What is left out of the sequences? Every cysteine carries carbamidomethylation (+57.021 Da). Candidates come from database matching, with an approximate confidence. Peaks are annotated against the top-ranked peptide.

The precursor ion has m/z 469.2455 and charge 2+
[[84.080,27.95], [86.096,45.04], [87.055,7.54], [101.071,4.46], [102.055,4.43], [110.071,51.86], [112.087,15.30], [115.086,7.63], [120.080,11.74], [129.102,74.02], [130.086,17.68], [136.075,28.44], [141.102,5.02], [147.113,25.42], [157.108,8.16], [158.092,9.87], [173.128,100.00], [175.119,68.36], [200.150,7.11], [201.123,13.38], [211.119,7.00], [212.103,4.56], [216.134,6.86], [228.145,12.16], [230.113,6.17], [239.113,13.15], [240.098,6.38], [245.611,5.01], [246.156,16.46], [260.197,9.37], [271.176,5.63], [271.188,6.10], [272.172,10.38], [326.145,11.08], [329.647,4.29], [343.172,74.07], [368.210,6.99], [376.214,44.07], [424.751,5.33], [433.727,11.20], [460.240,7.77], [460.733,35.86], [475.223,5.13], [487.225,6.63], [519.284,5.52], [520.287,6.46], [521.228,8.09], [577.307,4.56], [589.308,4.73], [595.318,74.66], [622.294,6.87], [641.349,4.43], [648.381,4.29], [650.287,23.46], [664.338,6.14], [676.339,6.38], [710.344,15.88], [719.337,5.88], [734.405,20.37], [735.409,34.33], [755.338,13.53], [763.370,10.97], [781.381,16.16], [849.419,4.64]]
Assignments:
  175.12 y1
  595.32 y5
  710.34 y6
  781.38 y7
  228.15 b2
  343.17 b3
  487.23 b5
  650.29 b6
  763.37 b7
  157.11 y1-H2O
  158.09 y1-NH3
  271.18 y2-NH3
  520.29 y4-H2O
  577.31 y5-H2O
  211.12 b2-NH3
  326.15 b3-NH3
  200.15 a2
  622.29 a6
  460.24 p-H2O++
  460.73 p-NH3++
  86.10 L/I immonium
  112.09 R-NH3 immonium
  136.08 Y immonium
Best candidate: RADGSYIR
Confidence: high
Also possible: none in contention
Modifications: none
Calculated monoisotopic mass: 936.4777 Da
Matched intensity: 44%
Taxon: Prevotella intermedia
Residues whose order the peaks leave open: G4-S5

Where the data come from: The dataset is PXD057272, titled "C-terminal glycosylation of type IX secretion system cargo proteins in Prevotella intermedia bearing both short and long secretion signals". The sample analysed here came from Prevotella intermedia ATCC 25611 = DSM 20706. Sample conditions: strain: ATCC 25611; medium: brain-heart infusion and tryptic soy broth with hemin, vitamin K and cysteine; time: 24 h growth. The proteins had been digested by trypsin. MS instrument: Orbitrap Fusion Lumos.